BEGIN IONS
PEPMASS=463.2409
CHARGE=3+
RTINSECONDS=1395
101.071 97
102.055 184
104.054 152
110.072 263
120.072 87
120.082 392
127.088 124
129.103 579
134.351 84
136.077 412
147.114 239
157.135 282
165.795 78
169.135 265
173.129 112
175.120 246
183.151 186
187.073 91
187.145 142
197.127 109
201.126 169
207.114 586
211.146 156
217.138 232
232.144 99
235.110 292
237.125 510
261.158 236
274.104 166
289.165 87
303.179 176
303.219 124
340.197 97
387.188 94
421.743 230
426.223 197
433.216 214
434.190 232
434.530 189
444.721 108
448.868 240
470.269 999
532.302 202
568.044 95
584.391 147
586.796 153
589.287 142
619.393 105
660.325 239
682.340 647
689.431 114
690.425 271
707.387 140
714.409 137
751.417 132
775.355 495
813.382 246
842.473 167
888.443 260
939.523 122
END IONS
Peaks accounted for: [(775.355, "y6"), (136.077, "imm Y"), (110.072, "imm H"), (888.443, "y7"), (175.120, "y1"), (660.325, "y5"), (426.223, "y3"), (102.055, "imm E"), (201.126, "b2"), (274.104, "SGE internal"), (589.287, "y4"), (173.129, "a2"), (444.721, "y7^2+"), (387.188, "b4"), (289.165, "y2")]
ID: LSGELLDAYHNR
How sure: 99%
PTMs: none; Chemical formula: C60H94N18O20; Calculated monoisotopic mass: 1386.6892 Da; Bond coverage: 9 of 11; Source protein: Small ribosomal subunit protein uS7 (rpsG, A0A4P6HMJ3); Location: 120-131; Precursor neutral mass: 1386.701 Da; Stretches of unproven order: L1-S2, G3-E4

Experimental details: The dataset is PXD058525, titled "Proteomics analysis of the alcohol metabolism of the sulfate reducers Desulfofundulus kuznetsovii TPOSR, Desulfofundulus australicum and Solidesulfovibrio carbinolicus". The sample: material: cells; genotype: wild type; treatment: electron donor: methanol; dose: 20 mM; medium: sulfate basal medium with cobalt and vitamin B12; time: mid-exponential phase. enzyme=trypsin. Instrument used: Orbitrap Exploris 480. Fragmentation used: HCD.